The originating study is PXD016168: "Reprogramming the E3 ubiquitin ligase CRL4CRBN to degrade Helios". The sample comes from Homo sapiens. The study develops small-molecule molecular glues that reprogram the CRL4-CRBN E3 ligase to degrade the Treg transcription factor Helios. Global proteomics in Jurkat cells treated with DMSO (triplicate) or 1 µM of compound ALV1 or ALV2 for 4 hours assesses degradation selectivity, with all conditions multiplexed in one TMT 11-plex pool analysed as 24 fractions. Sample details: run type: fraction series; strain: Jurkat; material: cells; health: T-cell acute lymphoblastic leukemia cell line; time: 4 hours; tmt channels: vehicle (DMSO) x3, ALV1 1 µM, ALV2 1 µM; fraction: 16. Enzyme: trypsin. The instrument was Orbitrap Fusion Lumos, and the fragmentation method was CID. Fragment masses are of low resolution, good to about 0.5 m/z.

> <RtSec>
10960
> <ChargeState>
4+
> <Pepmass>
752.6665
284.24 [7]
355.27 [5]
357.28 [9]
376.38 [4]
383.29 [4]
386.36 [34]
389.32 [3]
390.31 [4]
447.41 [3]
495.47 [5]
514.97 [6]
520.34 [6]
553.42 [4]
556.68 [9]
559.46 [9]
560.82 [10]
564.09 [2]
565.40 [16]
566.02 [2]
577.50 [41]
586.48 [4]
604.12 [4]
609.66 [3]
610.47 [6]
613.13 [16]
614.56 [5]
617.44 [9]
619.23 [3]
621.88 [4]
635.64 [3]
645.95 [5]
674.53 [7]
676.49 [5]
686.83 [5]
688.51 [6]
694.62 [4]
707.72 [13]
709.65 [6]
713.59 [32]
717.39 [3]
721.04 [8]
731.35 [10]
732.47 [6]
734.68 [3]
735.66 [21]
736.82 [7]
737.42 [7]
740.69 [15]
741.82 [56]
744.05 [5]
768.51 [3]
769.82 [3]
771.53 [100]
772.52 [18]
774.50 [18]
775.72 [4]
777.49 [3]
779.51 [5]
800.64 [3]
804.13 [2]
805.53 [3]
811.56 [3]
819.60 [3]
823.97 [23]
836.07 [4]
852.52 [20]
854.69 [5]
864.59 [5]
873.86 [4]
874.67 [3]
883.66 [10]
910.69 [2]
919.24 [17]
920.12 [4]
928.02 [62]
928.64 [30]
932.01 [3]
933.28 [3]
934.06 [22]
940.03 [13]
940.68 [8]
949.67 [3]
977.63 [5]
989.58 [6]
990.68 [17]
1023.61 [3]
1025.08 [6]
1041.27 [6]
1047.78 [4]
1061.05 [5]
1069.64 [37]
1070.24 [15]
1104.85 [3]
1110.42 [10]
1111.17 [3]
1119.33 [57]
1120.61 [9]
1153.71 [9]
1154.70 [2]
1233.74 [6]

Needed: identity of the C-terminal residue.
The residue is arginine (R).

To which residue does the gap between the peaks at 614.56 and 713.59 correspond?
It works out to 99.03, which fits valine (V) (residue mass 99.07).

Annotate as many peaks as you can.
m/z 389.32: y3
m/z 559.46: y5
m/z 674.53: y6
m/z 771.53: y7
m/z 386.36: y7++
m/z 1153.71: y11
m/z 577.50: y11++
m/z 819.60: y15++
m/z 883.66: y16++
m/z 940.03: y17++
m/z 990.68: y18++
m/z 1047.78: y19++
m/z 1104.85: y20++
m/z 614.56: b4
m/z 713.59: b5
m/z 357.28: b5++
m/z 800.64: b6
m/z 565.40: b9++
m/z 735.66: b12++
m/z 928.02: b15++
m/z 1069.64: b18++
m/z 1119.33: b19++
m/z 852.52: y8-H2O
m/z 919.24: b15-H2O++
m/z 1110.42: b19-H2O++
m/z 772.52: y7 13C
m/z 1154.70: y11 13C

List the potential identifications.
- [TMT6plex]-LVTAVSNNTIQVHTFPEGVPDGILTR, 99%

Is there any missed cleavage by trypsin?
No missed sites.

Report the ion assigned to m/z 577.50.
m/z 577.50, ion y11++, the last 11 residues (PEGVPDGILTR), charge 2+.

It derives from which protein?
WD repeat and HMG-box DNA-binding protein 1 (WDHD1, O75717), residues 67 to 92.